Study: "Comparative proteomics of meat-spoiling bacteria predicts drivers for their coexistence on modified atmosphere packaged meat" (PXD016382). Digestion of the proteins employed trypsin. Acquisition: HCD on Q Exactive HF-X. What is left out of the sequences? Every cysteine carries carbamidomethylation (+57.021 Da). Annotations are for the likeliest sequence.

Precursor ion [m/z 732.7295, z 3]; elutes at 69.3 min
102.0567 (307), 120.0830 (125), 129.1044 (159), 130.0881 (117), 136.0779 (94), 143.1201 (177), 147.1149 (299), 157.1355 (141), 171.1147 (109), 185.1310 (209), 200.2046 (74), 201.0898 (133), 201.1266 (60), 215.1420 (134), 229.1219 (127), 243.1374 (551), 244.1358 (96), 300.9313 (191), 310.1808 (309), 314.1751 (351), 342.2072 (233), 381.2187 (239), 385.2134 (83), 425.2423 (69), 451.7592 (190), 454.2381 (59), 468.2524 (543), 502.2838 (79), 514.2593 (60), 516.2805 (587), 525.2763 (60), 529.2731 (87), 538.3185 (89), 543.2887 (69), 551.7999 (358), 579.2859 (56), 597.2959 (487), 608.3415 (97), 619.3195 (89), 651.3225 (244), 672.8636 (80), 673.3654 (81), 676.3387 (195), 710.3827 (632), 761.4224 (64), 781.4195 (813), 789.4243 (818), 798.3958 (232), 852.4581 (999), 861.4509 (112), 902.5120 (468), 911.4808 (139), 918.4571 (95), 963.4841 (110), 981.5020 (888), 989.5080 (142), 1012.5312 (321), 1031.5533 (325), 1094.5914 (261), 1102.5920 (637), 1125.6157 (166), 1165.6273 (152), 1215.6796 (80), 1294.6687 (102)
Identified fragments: 102.0567 [imm E] | 120.0830 [imm F] | 129.1044 [y1-H2O] | 130.0881 [y1-NH3] | 136.0779 [imm Y] | 143.1201 [a2] | 147.1149 [y1] | 157.1355 [internal AL-CO] | 171.1147 [b2] | 185.1310 [internal AL] | 201.0898 [internal EA] | 201.1266 [internal ID-CO] | 215.1420 [internal IE-CO] | 229.1219 [internal ID] | 243.1374 [internal IE] | 310.1808 [y2] | 314.1751 [internal IEA] | 381.2187 [y3] | 385.2134 [internal ALEA] | 451.7592 [b8++] | 468.2524 [y4] | 516.2805 [b9++] | 529.2731 [b5] | 543.2887 [b10-NH3++] | 551.7999 [b10++] | 579.2859 [y5-H2O] | 597.2959 [y5] | 608.3415 [b11++] | 672.8636 [b12++] | 673.3654 [b12++ 13C] | 676.3387 [b6] | 710.3827 [y6] | 781.4195 [y7] | 789.4243 [b7] | 852.4581 [y8] | 902.5120 [b8] | 963.4841 [y9-H2O] | 981.5020 [y9] | 1031.5533 [b9] | 1094.5914 [y10] | 1102.5920 [b10] | 1165.6273 [y11] | 1215.6796 [b11] | 1294.6687 [y12]
Rank 1: GIDKDFIIEALEAALESAYK (99%)
Modified residues: none | Chemical formula: C100H158N22O33 | Calculated monoisotopic mass: 2195.1362 Da | Precursor mass error: +13.9 ppm | Explained intensity: 83% | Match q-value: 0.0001 | From protein: Transcription termination/antitermination protein NusA (nusA, A0A1D2LU93) | Species: Brochothrix thermosphacta | Measured neutral mass: 2195.167 Da